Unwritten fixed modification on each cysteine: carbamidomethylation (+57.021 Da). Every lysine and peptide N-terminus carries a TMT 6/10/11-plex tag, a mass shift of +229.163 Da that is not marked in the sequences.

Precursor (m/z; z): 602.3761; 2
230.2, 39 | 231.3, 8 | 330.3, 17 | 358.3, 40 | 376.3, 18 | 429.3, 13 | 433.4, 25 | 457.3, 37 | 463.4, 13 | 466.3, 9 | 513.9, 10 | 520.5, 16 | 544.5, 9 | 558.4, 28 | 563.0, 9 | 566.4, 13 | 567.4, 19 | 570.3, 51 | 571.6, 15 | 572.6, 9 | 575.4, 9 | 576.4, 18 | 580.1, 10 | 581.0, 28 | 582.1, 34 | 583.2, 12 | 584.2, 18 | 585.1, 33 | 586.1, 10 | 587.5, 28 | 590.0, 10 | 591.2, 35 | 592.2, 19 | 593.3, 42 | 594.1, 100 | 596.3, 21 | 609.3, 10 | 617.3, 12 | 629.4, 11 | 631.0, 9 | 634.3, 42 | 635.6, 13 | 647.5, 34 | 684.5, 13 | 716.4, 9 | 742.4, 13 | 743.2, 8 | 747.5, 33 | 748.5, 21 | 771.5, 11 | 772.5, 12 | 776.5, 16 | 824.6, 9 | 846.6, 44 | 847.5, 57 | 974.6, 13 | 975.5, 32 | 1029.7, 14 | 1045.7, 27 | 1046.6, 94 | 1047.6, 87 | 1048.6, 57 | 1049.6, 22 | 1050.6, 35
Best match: QVINSGK
Probability correct: 0.99
Could also be: none found
Theoretical neutral mass: 1202.7389 Da
Bond coverage: 6 of 6
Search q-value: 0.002
Protein match: Protein PALS1 (PALS1, Q8N3R9)
Neutral mass: 1202.738 Da
Order not fixed by the main ion series: none
Fragment assignments:
  376.3 y1
  433.4 y2
  520.5 y3
  634.3 y4
  747.5 y5
  846.6 y6
  358.3 b1
  457.3 b2
  570.3 b3
  684.5 b4
  771.5 b5
  617.3 y4-NH3
  330.3 a1
  429.3 a2
  593.3 parent-H2O++

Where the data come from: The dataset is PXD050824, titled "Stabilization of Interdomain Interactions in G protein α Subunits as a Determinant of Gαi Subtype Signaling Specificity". Organism: Homo sapiens. Enzymatic digestion was performed using trypsin. Fragmentation by CID; spectra measured on Orbitrap Fusion. Fragment tolerance: 0.5 m/z.